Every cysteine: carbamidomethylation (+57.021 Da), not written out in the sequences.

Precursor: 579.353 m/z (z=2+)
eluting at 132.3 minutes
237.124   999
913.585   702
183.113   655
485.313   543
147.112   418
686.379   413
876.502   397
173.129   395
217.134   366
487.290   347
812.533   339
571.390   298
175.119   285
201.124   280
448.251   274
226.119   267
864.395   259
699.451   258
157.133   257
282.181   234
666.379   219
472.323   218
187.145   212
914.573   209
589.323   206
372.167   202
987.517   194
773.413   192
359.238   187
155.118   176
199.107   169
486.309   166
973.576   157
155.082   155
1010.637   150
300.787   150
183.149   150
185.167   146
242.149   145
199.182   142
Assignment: FPTLQVLALR (almost certain, 99%)
Modifications: none
Monoisotopic mass: 1156.6968 Da
Bond coverage: 8 of 9
From protein: Monocyte differentiation antigen CD14 (Cd14, Q63691)
Residues: 223-232
Explained peaks:
237.124   999 (unknown)
913.585   702 (y8)
183.113   655 (unknown)
485.313   543 (unknown)
147.112   418 (unknown)
686.379   413 (b6)
876.502   397 (unknown)
173.129   395 (unknown)
217.134   366 (a2)
487.290   347 (unknown)
812.533   339 (y7)
571.390   298 (y5)
175.119   285 (y1)
201.124   280 (unknown)
448.251   274 (unknown)
226.119   267 (unknown)
864.395   259 (unknown)
699.451   258 (y6)
157.133   257 (unknown)
282.181   234 (unknown)
666.379   219 (unknown)
472.323   218 (y4)
187.145   212 (unknown)
914.573   209 (unknown)
589.323   206 (unknown)
372.167   202 (unknown)
987.517   194 (unknown)
773.413   192 (unknown)
359.238   187 (y3)
155.118   176 (unknown)
199.107   169 (unknown)
486.309   166 (unknown)
973.576   157 (unknown)
155.082   155 (unknown)
1010.637   150 (y9)
300.787   150 (unknown)
183.149   150 (unknown)
185.167   146 (unknown)
242.149   145 (unknown)
199.182   142 (unknown)

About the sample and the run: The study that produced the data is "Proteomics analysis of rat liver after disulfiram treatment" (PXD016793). Organism(s): Rattus norvegicus. Recorded for this sample: strain: Sprague-Dawley; material: liver; treatment: disulfiram; dose: 100 mg/kg body weight; medium: standard diet; time: 12 weeks. Peptides were generated by digestion with trypsin. Fragmentation was carried out by HCD, with Q Exactive as the instrument.